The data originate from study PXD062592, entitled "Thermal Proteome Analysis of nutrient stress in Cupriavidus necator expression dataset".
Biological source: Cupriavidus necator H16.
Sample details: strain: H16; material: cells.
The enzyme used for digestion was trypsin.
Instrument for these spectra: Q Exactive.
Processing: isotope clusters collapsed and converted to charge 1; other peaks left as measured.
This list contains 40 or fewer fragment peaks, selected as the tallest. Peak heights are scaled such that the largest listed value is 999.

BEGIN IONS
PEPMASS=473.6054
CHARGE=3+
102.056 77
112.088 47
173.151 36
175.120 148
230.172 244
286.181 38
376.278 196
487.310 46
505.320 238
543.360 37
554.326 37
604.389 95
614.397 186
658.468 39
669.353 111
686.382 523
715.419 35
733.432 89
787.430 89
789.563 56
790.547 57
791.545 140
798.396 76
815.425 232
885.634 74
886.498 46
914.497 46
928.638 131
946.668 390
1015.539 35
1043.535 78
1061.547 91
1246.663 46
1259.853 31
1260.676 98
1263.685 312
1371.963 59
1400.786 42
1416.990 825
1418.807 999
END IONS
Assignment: (+229.16)-RGQDEVQ(+0.98)K(+229.16) (confidence 99%)
Molecular formula: C54[13C]8H105N15[15N]2O20
Calculated monoisotopic mass: 1417.7931 Da
Error: +0.9 ppm
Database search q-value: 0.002
From protein: Ribosome-recycling factor (frr, Q0KA19)
Position in protein: 156-163
Peak assignments: y1 +K(+229.16) = 376.278; y2 +Q(+0.98) = 505.320; y3 +V = 604.389; y4 +E = 733.432; b3++ +(+229.16)-RGQ = 286.181; b4 +D = 686.382; b5 +E = 815.425; b6 +V = 914.497; b7 +Q(+0.98) = 1043.535; y2-H2O = 487.310; y4-H2O = 715.419; y7-H2O = 1015.539; b3-NH3 = 554.326; b4-NH3 = 669.353; b5-NH3 = 798.396; a3 = 543.360; a5 = 787.430; a6 = 886.498; precursor = 1418.807; imm E = 102.056; imm R-NH3 = 112.088; tag ion = 230.172